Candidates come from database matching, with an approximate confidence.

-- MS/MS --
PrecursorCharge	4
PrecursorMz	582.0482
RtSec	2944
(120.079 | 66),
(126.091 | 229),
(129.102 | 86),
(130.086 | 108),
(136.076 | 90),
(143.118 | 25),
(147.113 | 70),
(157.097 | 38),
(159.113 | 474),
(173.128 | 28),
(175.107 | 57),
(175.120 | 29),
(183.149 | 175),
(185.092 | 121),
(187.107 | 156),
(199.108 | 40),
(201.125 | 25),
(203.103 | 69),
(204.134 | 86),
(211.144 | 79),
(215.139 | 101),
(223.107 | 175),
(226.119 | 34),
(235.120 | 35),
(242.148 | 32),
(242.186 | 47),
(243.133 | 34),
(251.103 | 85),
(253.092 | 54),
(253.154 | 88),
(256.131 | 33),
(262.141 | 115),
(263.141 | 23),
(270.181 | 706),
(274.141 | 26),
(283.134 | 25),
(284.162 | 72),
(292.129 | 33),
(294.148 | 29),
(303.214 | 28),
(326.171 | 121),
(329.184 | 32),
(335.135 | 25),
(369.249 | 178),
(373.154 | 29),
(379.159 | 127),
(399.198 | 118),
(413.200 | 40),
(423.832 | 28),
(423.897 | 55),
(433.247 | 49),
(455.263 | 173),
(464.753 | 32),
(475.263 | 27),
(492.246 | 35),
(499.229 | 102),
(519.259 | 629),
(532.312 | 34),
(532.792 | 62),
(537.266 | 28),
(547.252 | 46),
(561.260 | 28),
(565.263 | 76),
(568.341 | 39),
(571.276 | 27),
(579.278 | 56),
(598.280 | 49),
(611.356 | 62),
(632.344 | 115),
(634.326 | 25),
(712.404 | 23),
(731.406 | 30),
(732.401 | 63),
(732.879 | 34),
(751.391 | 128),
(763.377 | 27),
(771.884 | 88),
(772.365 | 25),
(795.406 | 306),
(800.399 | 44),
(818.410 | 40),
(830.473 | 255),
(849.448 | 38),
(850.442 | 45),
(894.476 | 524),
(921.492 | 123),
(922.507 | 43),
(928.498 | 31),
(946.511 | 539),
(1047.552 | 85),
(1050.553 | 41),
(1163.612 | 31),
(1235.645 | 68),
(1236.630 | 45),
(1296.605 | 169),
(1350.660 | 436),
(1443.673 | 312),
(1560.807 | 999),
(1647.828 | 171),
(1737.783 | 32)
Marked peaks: y1 (147.113), y2 (262.141), y3 (399.198), y5 (611.356), y6 (712.404), y7 (849.448), y8 (946.511), y9 (1047.552), y11 (1235.645), y12 (1350.660), y14 (1560.807), y15 (1647.828), b2 (187.107), b3 (274.141), b5 (565.263), y1-H2O (129.102), y1-NH3 (130.086), y8-H2O (928.498), y8-H2O(2+) (464.753), b3-H2O (256.131), b5-H2O (547.252), a2 (159.113), a5 (537.266), int. PLD (326.171), int. QLS (329.184), int. SYQ (379.159), int. SPLD (413.200), int. SYQL (492.246), Imm-Y (136.076)
Possible peptides:
#1 SVSYQLSPLDSTTPHTLVHDK | very strong
Mods: none
Elemental formula: C102H161N27O35
Precursor mass error: -0.5 ppm
Matched intensity: 39%
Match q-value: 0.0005
Measured neutral mass: 2324.164 Da

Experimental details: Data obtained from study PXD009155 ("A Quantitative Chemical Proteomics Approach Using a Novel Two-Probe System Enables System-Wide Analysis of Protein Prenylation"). The study's record names Homo sapiens and Mus musculus. enzyme=trypsin. Instrument of acquisition: Q Exactive.